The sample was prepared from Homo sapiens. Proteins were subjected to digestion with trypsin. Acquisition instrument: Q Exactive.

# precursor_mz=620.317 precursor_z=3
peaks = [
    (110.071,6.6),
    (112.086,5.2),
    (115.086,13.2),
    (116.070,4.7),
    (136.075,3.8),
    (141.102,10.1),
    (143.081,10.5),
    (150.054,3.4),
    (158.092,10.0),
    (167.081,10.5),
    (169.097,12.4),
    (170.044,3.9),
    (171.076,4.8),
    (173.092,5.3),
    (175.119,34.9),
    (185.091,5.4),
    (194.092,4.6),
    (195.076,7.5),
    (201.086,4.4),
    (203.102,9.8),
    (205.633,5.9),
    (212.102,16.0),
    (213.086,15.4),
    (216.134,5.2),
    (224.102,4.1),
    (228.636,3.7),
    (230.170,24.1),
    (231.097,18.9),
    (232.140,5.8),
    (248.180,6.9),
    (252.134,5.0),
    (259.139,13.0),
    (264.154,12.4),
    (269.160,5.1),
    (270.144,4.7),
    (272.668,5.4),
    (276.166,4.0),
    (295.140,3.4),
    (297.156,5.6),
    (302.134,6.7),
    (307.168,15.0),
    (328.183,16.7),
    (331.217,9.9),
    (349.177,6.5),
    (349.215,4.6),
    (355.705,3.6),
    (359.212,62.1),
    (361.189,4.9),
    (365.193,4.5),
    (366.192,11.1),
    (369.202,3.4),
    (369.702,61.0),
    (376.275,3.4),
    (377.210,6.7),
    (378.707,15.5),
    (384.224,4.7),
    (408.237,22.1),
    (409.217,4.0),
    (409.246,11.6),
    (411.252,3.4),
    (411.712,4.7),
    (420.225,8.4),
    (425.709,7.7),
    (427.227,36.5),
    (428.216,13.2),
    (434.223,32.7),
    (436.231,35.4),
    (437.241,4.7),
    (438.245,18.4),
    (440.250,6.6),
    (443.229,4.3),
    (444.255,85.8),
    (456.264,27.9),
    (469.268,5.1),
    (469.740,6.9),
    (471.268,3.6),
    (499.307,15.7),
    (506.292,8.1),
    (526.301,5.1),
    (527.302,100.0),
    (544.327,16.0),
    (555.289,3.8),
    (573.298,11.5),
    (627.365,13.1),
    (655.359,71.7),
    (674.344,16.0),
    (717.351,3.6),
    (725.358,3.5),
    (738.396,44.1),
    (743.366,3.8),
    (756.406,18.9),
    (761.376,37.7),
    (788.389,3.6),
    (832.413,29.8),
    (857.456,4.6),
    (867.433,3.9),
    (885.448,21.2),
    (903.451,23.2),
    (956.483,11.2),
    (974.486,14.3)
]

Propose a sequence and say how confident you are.
(tmt)-EPAQTEAAASTEPATR (confidence 99%)

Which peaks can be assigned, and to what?
- 112.086: imm(R-17)
- 115.086: int. AA-28
- 141.102: int. PA-28
- 143.081: int. AA
- 158.092: y1-17
- 169.097: int. PA
- 173.092: int. AT
- 175.119: y1
- 201.086: int. EA
- 203.102: int. TE-28
- 213.086: int. TE-18
- 230.170: whole tag
- 231.097: int. TE
- 252.134: int. PAT-18
- 259.139: y2-17
- 270.144: int. PAT
- 276.166: y2
- 297.156: int. PAQ
- 302.134: int. TEA
- 331.217: a1
- 359.212: b1
- 427.227: y4-17
- 444.255: y4
- 456.264: b2
- 499.307: a3
- 527.302: b3
- 555.289: y5-18
- 573.298: y5
- 627.365: a4
- 655.359: b4
- 674.344: y6
- 738.396: b5-18
- 743.366: y7-18
- 756.406: b5
- 761.376: y7
- 832.413: y8
- 857.456: a6
- 867.433: b6-18
- 885.448: b6
- 903.451: y9
- 956.483: b7
- 974.486: y10

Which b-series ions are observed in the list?
b1, b2, b3, b4, b5, b6 and b7.

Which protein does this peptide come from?
ATP-dependent RNA helicase DDX51 (DDX51, Q8N8A6), residues 50 to 65.